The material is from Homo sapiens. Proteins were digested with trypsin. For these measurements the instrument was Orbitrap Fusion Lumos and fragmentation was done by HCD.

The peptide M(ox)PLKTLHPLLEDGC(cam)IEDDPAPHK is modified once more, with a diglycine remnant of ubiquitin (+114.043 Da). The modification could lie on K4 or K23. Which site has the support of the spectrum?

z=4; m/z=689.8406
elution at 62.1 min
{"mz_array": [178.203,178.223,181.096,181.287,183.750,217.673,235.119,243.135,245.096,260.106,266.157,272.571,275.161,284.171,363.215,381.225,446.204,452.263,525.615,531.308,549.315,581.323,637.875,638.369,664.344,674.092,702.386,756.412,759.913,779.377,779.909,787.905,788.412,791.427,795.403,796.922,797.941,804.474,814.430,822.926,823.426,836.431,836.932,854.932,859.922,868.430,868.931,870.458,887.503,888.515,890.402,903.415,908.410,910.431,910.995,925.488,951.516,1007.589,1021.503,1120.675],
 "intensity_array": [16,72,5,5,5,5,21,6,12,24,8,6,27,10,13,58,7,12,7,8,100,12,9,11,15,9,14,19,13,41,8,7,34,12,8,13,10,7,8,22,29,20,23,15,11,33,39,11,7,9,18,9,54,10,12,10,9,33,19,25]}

When tested against y3 at 381.225, y5 at 549.315 and y8 at 908.410, the placement at K4 holds and the placement at K23 does not. The modified residue is K4: M(ox)PLK(gg)TLHPLLEDGC(cam)IEDDPAPHK.

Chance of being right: 99%
Identified fragments: y5 549.315, y3 381.225, y8 908.410, y7 779.377, b14++ isotope 868.931, b13++ 788.412, b14++ 868.430, y5++ 275.161, int. HP 235.119, y9 1021.503, y8-H2O 890.402, y6 664.344, b11++ 702.386, b12++ 759.913, y3-H2O 363.215, b2 245.096, y4 452.263, b9++ 581.323, b14-NH3++ 859.922, y2 284.171, y16++ 903.415, b7 951.516, b10++ 637.875, b13-NH3++ 779.909, int. PLK(gg)TLH 804.474, y8-NH3++ 446.204, int. LE 243.135, b2-CH4SO 181.096